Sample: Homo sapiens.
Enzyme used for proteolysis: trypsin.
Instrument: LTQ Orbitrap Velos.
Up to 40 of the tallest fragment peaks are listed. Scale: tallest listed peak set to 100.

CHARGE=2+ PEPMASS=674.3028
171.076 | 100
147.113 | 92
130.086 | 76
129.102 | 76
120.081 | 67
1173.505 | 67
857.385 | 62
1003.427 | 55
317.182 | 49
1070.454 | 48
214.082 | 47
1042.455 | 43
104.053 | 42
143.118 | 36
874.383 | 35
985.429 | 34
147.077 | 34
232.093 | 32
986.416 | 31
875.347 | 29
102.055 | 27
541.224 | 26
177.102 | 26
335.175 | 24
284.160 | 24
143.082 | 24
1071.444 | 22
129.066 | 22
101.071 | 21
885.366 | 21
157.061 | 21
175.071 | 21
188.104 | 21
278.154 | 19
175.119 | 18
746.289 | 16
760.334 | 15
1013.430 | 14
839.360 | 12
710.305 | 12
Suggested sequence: unidentified
Precursor neutral mass: 1346.591 Da